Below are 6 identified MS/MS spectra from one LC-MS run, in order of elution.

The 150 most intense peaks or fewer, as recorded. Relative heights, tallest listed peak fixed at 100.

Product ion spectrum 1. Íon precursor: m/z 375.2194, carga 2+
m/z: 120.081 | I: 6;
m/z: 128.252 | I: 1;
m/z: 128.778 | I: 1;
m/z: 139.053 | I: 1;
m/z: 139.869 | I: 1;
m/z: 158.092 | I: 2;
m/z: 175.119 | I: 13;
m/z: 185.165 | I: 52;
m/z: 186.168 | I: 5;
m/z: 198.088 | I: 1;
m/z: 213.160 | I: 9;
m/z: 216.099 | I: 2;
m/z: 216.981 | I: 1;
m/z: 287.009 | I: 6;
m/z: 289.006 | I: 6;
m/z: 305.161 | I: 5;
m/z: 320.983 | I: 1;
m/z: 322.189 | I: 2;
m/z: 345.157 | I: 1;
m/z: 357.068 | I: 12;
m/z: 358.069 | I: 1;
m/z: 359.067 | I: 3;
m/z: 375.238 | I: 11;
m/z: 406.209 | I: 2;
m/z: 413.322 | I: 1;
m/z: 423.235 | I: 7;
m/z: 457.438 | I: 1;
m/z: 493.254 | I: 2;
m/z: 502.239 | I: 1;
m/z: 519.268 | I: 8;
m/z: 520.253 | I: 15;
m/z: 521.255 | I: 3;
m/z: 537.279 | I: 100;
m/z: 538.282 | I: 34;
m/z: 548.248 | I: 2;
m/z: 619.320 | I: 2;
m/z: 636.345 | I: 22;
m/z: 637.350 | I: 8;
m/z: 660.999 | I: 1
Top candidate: LVNTFR 95%
Precursor mass error: +1.4 ppm
Peak labels:
y4: 537.279
a2: 185.165
y4 isotope: 538.282
y5: 636.345
y4-NH3: 520.253
y1: 175.119
b2: 213.160
y5 isotope: 637.350
y4-H2O: 519.268
y3: 423.235
F immonium: 120.081
a2 isotope: 186.168
y2-NH3: 305.161
y4-NH3 isotope: 521.255
y3-NH3: 406.209
y5-NH3: 619.320
NT internal: 216.099
y2: 322.189
y1-NH3: 158.092
NT-H2O internal: 198.088

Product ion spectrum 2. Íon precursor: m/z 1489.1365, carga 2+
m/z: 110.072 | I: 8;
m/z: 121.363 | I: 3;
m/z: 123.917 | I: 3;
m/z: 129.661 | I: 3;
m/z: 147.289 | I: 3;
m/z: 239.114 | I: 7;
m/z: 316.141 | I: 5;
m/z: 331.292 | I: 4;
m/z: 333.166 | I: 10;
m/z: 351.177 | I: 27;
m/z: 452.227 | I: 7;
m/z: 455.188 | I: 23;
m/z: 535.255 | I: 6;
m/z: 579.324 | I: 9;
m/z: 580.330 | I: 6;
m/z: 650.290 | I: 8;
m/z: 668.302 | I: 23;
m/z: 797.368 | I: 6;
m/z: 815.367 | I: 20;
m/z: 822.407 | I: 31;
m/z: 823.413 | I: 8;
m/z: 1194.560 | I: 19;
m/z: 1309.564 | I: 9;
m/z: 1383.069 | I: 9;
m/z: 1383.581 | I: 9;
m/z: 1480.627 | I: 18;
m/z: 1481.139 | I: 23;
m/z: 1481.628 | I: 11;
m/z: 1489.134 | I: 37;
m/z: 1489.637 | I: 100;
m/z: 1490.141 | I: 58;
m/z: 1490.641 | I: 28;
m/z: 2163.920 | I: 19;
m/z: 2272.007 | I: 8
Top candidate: NVHTTDFPGNYSGYDDAWDQDRFEK 90%
Precursor mass error: -0.1 ppm
Peak labels:
precursor²⁺ isotope: 1489.637
precursor²⁺ 2nd isotope: 1490.141
precursor²⁺: 1489.134
y6: 822.407
precursor²⁺ 3rd isotope: 1490.641
b3: 351.177
precursor-NH3²⁺ isotope: 1481.139
HTTD internal: 455.188
b6: 668.302
b7: 815.367
y9: 1194.560
precursor-NH3²⁺: 1480.627
b3-H2O: 333.166
y4: 579.324
y10: 1309.564
b6-H2O: 650.290
H immonium: 110.072
y6 isotope: 823.413
b4: 452.227
HT internal: 239.114
b7-H2O: 797.368
b5-H2O: 535.255
y4 isotope: 580.330

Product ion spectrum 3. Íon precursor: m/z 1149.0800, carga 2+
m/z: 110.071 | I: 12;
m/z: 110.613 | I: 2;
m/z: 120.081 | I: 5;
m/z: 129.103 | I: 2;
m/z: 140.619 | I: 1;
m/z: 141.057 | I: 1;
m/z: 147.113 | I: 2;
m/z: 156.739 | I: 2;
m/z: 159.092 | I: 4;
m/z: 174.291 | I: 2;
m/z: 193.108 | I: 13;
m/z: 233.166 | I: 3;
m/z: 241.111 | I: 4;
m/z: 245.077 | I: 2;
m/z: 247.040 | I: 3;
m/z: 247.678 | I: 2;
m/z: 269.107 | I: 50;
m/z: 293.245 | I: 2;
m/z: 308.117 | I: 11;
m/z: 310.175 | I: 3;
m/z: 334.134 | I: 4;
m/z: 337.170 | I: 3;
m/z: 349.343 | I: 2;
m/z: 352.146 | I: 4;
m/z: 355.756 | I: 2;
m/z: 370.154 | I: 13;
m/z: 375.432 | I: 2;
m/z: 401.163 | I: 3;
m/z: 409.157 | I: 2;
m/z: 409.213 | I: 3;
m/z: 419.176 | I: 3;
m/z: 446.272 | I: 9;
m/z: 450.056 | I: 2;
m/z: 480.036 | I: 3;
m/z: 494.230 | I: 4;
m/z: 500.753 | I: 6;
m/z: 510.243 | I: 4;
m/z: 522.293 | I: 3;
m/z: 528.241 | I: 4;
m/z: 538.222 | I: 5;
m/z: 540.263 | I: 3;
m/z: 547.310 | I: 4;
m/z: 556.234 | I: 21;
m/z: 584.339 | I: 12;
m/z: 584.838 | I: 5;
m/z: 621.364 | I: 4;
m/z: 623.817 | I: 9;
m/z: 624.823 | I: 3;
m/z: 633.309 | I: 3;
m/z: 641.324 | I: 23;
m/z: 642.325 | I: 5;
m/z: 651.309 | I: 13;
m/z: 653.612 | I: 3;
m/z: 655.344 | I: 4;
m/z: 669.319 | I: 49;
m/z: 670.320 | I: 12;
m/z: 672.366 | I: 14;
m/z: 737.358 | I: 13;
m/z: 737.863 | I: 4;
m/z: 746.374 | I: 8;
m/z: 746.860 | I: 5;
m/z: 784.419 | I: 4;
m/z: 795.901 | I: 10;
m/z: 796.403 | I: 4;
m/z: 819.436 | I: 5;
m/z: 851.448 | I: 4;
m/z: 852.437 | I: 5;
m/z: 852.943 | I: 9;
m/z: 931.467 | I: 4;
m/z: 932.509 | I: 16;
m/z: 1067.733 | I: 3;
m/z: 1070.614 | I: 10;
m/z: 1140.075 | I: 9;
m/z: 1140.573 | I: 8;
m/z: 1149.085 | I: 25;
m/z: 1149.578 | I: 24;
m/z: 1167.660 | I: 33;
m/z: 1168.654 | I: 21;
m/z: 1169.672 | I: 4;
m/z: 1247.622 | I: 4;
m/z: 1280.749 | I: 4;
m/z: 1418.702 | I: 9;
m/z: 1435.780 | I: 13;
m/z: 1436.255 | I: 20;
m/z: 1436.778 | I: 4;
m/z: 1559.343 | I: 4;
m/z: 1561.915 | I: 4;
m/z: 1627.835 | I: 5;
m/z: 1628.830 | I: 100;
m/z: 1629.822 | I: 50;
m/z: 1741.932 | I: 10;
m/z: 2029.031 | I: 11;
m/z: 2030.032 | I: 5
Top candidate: HMTWIPLGNQ[+0.9840]ADLFPEGTIR 90% or HMTWIPLGN[+0.9840]QADLFPEGTIR 5%
The peaks do not settle the modification site.
Precursor mass error: +6.3 ppm
Peak labels for the first candidate:
y15: 1628.830
b2: 269.107
y15 isotope: 1629.822
b5: 669.319
a5: 641.324
b4: 556.234
y8: 932.509
y6: 672.366
b3: 370.154
b5-H2O: 651.309
H immonium: 110.071
b5 isotope: 670.320
y18: 2029.031
y16: 1741.932
y4: 446.272
y13: 1418.702
precursor-H2O²⁺: 1140.075
precursor-H2O²⁺ isotope: 1140.573
a5 isotope: 642.325
F immonium: 120.081
b4-H2O: 538.222
y7: 819.436
y18 isotope: 2030.032
a4: 528.241
b3-H2O: 352.146
W immonium: 159.092
y6-NH3: 655.344
y11: 1247.622
a2: 241.111
MTW-H2O internal: 401.163
MTW internal: 419.176

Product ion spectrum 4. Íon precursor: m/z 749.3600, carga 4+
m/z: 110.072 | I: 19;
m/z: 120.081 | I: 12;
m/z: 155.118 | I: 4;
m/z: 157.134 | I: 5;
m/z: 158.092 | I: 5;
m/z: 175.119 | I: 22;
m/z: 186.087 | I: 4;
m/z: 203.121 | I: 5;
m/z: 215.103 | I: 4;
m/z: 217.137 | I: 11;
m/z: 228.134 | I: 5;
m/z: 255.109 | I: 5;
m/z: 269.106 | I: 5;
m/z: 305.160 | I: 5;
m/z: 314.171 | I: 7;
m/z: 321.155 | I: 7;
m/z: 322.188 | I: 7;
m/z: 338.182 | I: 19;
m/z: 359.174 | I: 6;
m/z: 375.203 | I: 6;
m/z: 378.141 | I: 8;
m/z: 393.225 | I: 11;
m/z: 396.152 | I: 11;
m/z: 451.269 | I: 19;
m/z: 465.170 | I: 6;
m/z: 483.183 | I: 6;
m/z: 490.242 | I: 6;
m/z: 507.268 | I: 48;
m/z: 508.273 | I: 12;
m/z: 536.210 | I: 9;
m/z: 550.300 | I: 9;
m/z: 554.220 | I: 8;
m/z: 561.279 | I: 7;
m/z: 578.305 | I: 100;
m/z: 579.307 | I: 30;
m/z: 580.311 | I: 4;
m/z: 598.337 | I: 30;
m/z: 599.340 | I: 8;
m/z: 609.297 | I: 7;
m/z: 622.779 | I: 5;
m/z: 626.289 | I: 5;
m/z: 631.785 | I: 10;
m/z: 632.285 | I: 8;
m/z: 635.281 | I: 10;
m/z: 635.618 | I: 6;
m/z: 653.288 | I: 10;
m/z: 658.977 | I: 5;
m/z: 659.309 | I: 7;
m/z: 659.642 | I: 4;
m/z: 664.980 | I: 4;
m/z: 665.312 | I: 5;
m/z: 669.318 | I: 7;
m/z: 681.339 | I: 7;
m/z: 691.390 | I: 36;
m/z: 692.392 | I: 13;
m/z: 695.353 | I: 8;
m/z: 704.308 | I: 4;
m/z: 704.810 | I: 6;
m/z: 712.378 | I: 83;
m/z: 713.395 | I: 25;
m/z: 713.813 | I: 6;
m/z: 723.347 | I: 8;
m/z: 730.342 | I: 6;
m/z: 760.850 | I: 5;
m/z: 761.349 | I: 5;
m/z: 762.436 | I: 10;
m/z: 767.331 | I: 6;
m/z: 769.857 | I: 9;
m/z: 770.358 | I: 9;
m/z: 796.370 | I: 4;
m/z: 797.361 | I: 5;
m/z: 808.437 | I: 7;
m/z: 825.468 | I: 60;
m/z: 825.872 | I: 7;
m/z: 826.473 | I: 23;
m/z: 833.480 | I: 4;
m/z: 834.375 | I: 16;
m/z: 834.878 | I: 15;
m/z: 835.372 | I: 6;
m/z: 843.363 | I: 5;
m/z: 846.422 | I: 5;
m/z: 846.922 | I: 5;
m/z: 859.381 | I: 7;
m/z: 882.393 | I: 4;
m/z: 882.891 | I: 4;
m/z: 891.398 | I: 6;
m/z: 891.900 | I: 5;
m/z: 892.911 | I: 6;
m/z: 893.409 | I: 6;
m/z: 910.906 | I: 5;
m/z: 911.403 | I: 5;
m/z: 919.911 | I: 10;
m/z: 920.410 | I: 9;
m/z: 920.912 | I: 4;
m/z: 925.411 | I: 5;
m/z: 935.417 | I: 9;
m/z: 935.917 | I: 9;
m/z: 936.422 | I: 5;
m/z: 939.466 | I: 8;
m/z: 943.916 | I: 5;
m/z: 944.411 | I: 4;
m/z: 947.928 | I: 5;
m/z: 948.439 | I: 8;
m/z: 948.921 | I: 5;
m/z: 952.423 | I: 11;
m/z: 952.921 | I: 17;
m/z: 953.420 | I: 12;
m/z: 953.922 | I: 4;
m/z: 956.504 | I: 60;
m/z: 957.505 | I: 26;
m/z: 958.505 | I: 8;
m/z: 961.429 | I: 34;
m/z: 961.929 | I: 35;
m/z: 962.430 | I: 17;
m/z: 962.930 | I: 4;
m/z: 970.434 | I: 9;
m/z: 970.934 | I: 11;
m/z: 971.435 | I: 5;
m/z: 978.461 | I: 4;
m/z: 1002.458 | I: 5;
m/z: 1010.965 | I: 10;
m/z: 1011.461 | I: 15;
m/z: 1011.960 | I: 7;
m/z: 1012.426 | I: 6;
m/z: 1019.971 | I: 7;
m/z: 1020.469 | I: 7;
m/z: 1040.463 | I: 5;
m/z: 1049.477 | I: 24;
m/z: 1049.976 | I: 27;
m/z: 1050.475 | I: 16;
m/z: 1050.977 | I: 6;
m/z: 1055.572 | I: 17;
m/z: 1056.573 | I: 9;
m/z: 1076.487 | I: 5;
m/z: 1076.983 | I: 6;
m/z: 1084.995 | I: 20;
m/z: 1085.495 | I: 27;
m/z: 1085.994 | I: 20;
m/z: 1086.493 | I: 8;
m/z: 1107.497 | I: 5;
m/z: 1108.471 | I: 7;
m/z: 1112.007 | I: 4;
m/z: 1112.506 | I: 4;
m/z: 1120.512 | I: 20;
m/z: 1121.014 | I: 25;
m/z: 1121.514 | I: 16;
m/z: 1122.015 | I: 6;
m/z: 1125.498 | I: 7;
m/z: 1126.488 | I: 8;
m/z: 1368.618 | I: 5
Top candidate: EEHSAVNMNLHYLENGTVMLNFIYR 99%
Precursor mass error: -1.8 ppm
Peak labels:
y5: 712.378
y6: 825.468
y7: 956.504
b17-H2O²⁺ isotope: 961.929
b17-H2O²⁺: 961.429
y4: 598.337
y7 isotope: 957.505
y6 isotope: 826.473
y1: 175.119
y3: 451.269
H immonium: 110.072
y2: 338.182
y8: 1055.572
b17-H2O²⁺ 2nd isotope: 962.430
b14²⁺: 834.375
b18-NH3²⁺: 1011.461
b14²⁺ isotope: 834.878
F immonium: 120.081
b17²⁺ isotope: 970.934
b3: 396.152
b6: 653.288
b18-H2O²⁺: 1010.965
b11²⁺: 631.785
b6-H2O: 635.281
b16²⁺: 919.911
b17²⁺: 970.434
b13²⁺: 769.857
b16²⁺ isotope: 920.410
y8 isotope: 1056.573
b5-H2O: 536.210
b13²⁺ isotope: 770.358
y4 isotope: 599.340
y5-NH3: 695.353
b3-H2O: 378.141
y7 2nd isotope: 958.505
b5: 554.220
b11²⁺ isotope: 632.285
b14-NH3²⁺: 825.872
y2-NH3: 321.155
b18²⁺ isotope: 1020.469
b18²⁺: 1019.971
y6-NH3: 808.437
b10: 1125.498
b10-NH3: 1108.471
b18-NH3²⁺ isotope: 1011.960
b15²⁺: 891.398
LNF internal: 375.203
b7: 767.331
MNL internal: 359.174
b4-H2O: 465.170
b14²⁺ 2nd isotope: 835.372
b19-H2O²⁺ isotope: 1076.983
b12-H2O²⁺ isotope: 704.810
b9: 1012.426
b4: 483.183
b15²⁺ isotope: 891.900
b17²⁺ 2nd isotope: 971.435
b16-H2O²⁺ isotope: 911.403
NL internal: 228.134
y1-NH3: 158.092
b11-H2O²⁺: 622.779
b13-NH3²⁺: 761.349
b10-H2O: 1107.497
b13-H2O²⁺: 760.850
b19-H2O²⁺: 1076.487
b16-H2O²⁺: 910.906
b12-H2O²⁺: 704.308
b15-H2O²⁺ isotope: 882.891
b15-H2O²⁺: 882.393
b16²⁺ 2nd isotope: 920.912
b17-H2O²⁺ 3rd isotope: 962.930

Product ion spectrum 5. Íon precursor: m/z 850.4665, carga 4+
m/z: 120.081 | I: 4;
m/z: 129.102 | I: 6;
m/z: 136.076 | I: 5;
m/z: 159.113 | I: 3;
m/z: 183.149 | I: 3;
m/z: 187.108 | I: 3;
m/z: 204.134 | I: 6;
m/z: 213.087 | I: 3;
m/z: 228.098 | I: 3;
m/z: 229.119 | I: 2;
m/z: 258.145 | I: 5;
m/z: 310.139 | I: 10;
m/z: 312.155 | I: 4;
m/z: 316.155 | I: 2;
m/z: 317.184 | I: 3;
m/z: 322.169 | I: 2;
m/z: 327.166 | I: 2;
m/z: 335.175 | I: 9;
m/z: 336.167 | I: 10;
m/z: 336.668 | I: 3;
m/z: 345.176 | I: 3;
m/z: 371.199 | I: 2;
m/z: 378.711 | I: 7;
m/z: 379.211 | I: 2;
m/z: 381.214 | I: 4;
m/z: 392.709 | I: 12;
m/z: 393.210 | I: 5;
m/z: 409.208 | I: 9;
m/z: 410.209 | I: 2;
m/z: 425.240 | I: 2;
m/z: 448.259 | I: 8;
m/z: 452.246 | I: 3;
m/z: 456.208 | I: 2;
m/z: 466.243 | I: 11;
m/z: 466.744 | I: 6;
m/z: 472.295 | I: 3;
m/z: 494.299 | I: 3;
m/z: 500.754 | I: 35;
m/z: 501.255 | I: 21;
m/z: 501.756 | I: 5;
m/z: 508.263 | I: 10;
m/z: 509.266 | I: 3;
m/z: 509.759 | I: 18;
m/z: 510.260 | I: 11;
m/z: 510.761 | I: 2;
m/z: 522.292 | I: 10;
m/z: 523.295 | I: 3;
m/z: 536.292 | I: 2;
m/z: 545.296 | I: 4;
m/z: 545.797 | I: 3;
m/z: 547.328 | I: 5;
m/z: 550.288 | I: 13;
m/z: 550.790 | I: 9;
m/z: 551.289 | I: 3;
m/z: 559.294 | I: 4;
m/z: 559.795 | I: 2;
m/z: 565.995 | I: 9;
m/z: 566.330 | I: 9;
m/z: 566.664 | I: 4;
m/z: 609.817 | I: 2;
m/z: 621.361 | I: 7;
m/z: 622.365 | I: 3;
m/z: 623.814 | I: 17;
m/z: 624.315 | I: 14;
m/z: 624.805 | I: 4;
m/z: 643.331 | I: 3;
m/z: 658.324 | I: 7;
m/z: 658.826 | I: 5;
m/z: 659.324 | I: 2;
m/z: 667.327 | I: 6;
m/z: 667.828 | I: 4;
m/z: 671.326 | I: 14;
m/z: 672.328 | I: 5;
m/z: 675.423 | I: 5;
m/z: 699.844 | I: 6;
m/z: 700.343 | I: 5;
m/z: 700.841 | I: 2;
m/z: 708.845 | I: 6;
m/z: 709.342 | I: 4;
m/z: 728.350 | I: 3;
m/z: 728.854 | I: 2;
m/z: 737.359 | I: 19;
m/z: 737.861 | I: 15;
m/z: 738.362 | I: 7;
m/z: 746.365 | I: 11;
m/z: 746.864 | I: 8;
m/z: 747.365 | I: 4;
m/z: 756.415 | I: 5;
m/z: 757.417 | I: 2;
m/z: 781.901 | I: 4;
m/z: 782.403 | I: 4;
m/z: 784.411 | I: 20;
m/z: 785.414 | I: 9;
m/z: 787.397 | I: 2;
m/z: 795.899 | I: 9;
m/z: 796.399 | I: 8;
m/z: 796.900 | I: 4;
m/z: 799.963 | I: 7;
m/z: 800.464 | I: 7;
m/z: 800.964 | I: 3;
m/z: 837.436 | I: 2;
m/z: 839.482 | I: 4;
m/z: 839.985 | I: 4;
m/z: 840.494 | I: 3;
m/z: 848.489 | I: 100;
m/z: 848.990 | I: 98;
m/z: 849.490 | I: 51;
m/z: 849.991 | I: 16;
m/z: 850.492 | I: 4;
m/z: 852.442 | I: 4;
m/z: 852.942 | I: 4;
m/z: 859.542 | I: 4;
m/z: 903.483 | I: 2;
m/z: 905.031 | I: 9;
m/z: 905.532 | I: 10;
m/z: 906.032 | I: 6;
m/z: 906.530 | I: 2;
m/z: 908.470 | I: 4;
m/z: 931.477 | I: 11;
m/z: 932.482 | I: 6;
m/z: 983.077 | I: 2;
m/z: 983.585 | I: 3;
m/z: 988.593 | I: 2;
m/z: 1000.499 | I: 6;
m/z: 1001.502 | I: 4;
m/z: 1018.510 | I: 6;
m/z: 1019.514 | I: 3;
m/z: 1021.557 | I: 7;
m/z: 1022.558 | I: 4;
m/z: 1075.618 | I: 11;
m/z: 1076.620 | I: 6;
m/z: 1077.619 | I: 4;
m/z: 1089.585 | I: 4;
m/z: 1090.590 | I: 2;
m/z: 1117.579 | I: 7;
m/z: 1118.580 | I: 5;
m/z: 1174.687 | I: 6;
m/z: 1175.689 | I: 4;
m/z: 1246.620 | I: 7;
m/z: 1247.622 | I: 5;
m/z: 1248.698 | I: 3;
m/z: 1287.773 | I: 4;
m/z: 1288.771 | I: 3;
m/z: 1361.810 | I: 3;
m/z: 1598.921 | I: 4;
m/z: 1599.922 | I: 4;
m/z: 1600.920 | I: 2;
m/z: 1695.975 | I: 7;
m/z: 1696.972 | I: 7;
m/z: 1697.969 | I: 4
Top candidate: VRDHYIFSVESTGVLPPDVLVSEAIKVLMGK 99%
Precursor mass error: +1.5 ppm
Peak labels:
y16²⁺: 848.489
y16²⁺ isotope: 848.990
y16²⁺ 2nd isotope: 849.490
b8-H2O²⁺: 500.754
b8-H2O²⁺ isotope: 501.255
b6: 784.411
b13-H2O²⁺: 737.359
b8²⁺: 509.759
b10²⁺: 623.814
y16²⁺ 3rd isotope: 849.991
b13-H2O²⁺ isotope: 737.861
b5: 671.326
b10²⁺ isotope: 624.315
b9-H2O²⁺: 550.288
b6²⁺: 392.709
b7²⁺: 466.243
b8²⁺ isotope: 510.260
b7: 931.477
y10: 1075.618
b13²⁺: 746.365
b4: 508.263
y17²⁺ isotope: 905.532
PPD internal: 310.139
b5²⁺: 336.167
PPDVL internal: 522.292
y17²⁺: 905.031
y16³⁺ isotope: 566.330
PPDV internal: 409.208
b9-H2O²⁺ isotope: 550.790
y16³⁺: 565.995
b6 isotope: 785.414
b14²⁺: 795.899
y3: 335.175
b13²⁺ isotope: 746.864
y4: 448.259
b14²⁺ isotope: 796.399
PPDVLV internal: 621.361
y15²⁺: 799.963
b11-H2O²⁺: 658.324
y15²⁺ isotope: 800.464
y16: 1695.975
b9: 1117.579
b13-H2O²⁺ 2nd isotope: 738.362
y16 isotope: 1696.972
b10: 1246.620
y10 isotope: 1076.620
y11: 1174.687
b8-H2O: 1000.499
b12-H2O²⁺: 708.845
y2: 204.134
b7²⁺ isotope: 466.744
y1-H2O: 129.102
y17²⁺ 2nd isotope: 906.032
b7 isotope: 932.482
b11²⁺: 667.327
b8: 1018.510
b11-H2O²⁺ isotope: 658.826
a6: 756.415
Y immonium: 136.076
b8-H2O²⁺ 2nd isotope: 501.756
b6²⁺ isotope: 393.210
y5: 547.328
y6: 675.423
b10 isotope: 1247.622
b5 isotope: 672.328
TGV internal: 258.145
b9 isotope: 1118.580
b11²⁺ isotope: 667.828
y12: 1287.773
y15: 1598.921
y16-H2O²⁺: 839.482
b9²⁺: 559.294
b12-H2O²⁺ isotope: 709.342
y16³⁺ 2nd isotope: 566.664
b14²⁺ 2nd isotope: 796.900
y16-H2O²⁺ isotope: 839.985
PDV internal: 312.155
y15 isotope: 1599.922
b15²⁺ isotope: 852.942
y11 isotope: 1175.689
y8: 859.542
b13²⁺ 2nd isotope: 747.365
b2-NH3²⁺: 120.081
a9: 1089.585
b8-H2O isotope: 1001.502
b15²⁺: 852.442
y10 2nd isotope: 1077.619
y16 2nd isotope: 1697.969
b5²⁺ isotope: 336.668
a5: 643.331
STGV internal: 345.176
y15²⁺ 2nd isotope: 800.964
b9-H2O²⁺ 2nd isotope: 551.289
y19²⁺ isotope: 983.585
y2-NH3: 187.108
y16-H2O²⁺ 2nd isotope: 840.494
y12 isotope: 1288.771
PD internal: 213.087
b8 isotope: 1019.514
PPDVL internal isotope: 523.295
b4 isotope: 509.266
KVLM internal: 472.295
PPDVLV internal isotope: 622.365
b9²⁺ isotope: 559.795
PDVL internal: 425.240
PPDV internal isotope: 410.209
y15 2nd isotope: 1600.920
y19²⁺: 983.077
a9 isotope: 1090.590
b8²⁺ 2nd isotope: 510.761
a7: 903.483
b3: 371.199
y9: 988.593
a6 isotope: 757.417
b11-H2O²⁺ 2nd isotope: 659.324
VE internal: 229.119
y17²⁺ 3rd isotope: 906.530

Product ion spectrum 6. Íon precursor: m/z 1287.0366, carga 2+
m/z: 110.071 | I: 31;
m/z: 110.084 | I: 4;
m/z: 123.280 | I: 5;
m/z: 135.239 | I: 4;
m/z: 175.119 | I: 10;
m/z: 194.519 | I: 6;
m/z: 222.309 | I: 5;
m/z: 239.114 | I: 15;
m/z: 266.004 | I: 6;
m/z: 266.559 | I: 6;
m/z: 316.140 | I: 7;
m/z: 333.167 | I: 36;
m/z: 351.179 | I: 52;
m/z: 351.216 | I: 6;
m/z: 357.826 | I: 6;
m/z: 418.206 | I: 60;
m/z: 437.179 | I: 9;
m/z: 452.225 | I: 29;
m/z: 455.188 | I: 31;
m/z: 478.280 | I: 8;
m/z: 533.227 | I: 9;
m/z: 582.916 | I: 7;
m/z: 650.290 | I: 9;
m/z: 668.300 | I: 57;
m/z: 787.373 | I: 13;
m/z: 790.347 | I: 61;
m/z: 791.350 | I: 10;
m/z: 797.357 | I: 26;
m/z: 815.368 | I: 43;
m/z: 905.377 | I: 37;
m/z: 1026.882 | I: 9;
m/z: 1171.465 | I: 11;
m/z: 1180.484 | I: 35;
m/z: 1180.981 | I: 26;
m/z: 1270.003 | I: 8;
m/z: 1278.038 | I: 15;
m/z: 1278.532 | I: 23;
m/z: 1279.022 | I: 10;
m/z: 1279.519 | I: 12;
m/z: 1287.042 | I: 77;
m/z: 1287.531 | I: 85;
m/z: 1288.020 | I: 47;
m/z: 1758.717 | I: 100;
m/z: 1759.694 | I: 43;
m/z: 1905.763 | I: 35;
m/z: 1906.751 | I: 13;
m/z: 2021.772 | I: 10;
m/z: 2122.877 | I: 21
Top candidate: NVHTTDFPGNYSGYDDAWDQDR 90%
Precursor mass error: +2.3 ppm
Peak labels:
y15: 1758.717
precursor²⁺: 1287.042
y6: 790.347
y3: 418.206
b6: 668.300
b3: 351.179
b7: 815.368
y7: 905.377
b3-H2O: 333.167
y16: 1905.763
y20²⁺: 1180.484
HTTD internal: 455.188
H immonium: 110.071
b4: 452.225
y20²⁺ isotope: 1180.981
b7-H2O: 797.357
precursor-H2O²⁺ isotope: 1278.532
precursor-H2O²⁺: 1278.038
HT internal: 239.114
a7: 787.373
y16 isotope: 1906.751
y20-H2O²⁺: 1171.465
y6 isotope: 791.350
y1: 175.119
y4: 533.227
b6-H2O: 650.290

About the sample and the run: The biological source of the sample is Homo sapiens. Proteins were subjected to digestion with trypsin. Peptide fragmentation: HCD.